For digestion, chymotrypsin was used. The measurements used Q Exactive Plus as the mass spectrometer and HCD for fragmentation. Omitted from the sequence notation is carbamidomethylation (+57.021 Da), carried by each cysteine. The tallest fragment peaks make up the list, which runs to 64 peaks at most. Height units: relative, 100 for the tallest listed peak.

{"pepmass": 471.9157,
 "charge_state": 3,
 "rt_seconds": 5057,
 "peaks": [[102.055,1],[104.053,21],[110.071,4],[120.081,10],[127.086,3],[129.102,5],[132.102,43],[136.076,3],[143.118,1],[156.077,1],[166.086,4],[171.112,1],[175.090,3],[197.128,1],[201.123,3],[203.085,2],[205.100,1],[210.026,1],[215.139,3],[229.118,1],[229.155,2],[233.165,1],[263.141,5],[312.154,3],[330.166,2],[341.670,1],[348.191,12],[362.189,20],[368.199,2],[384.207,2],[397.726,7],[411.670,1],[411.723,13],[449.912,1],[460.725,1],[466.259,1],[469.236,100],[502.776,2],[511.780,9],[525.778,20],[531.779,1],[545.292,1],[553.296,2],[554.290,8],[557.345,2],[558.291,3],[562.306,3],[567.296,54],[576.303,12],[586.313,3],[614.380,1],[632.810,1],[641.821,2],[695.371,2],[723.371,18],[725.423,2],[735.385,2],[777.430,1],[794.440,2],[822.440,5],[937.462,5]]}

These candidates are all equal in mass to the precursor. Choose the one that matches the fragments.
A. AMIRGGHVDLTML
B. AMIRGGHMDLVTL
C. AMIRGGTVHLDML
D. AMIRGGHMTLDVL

A

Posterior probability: 0.99
Matched peaks:
132.102  y1
263.141  y2
203.085  b2
586.313  b6
723.371  b7
362.189  b7++
822.440  b8
411.723  b8++
937.462  b9
469.236  b9++
525.778  b10++
576.303  b11++
641.821  b12++
460.725  b9-NH3++
567.296  b11-H2O++
175.090  a2
695.371  a7
794.440  a8
197.128  int LT-H2O
201.123  int DL-CO
215.139  int LT
229.118  int DL
312.154  int DLT-H2O
330.166  int DLT
104.053  imm M
110.071  imm H